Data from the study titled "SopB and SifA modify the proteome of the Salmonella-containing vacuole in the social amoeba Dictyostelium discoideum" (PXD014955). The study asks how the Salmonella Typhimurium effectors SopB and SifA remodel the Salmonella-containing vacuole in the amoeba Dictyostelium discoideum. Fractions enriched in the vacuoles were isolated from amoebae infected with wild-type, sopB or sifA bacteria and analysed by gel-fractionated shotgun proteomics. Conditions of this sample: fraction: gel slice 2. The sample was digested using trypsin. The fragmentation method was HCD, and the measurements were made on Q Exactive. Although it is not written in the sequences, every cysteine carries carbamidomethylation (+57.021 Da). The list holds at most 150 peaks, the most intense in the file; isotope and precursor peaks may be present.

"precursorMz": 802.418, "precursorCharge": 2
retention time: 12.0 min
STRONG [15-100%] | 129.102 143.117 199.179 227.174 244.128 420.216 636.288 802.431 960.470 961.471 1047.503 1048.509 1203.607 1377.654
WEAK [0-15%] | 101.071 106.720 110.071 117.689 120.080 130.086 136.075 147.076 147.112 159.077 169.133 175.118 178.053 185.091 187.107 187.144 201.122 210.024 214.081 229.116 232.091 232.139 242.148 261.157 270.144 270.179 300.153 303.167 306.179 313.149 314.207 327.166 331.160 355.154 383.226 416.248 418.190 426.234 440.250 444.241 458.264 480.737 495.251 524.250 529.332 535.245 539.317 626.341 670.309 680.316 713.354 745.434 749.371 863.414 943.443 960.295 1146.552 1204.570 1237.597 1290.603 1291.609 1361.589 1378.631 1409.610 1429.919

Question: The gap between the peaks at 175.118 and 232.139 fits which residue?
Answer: The interval measures 57.021 and matches glycine (G), residue mass 57.021.

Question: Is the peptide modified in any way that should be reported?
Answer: None.

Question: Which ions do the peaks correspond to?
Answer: {"1047.50": "y_10", "960.47": "y_9", "199.18": "a_2", "1377.65": "y_14", "227.17": "b_2", "961.47": "y_9 isotope", "1048.51": "y_10 isotope", "1203.61": "y_12", "244.13": "SGV internal", "420.22": "y_4", "636.29": "y_6", "524.25": "y_10(2+)", "480.74": "y_9(2+)", "331.16": "SSGV internal", "1290.60": "y_13", "1146.55": "y_11", "201.12": "LS internal", "175.12": "y_1", "232.09": "SSG internal", "863.41": "y_8", "749.37": "y_7", "426.23": "PNLT internal", "539.32": "b_6-18", "214.08": "SSG-18 internal", "535.25": "y_5", "943.44": "y_9-17", "458.26": "b_5", "680.32": "y_14-18(2+)", "1291.61": "y_13 isotope", "232.14": "y_2", "383.23": "b_4-18", "314.21": "b_3", "440.25": "b_5-18", "159.08": "TG internal", "626.34": "b_7-18", "187.11": "VS internal", "185.09": "SP internal"}

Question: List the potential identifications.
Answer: LLSSGVSPNLTDSTGR [99%]

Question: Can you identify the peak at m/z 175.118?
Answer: m/z 175.118, ion y_1, the last residue (R), charge 1+.

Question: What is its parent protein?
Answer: Poly [ADP-ribose] polymerase (adprt3, Q54E42, Dictyostelium discoideum), residues 1719 to 1734 (not unique: other genes encoding it, 1).

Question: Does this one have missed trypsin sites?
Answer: No missed cleavages.

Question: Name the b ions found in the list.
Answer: b2, b3 and b5.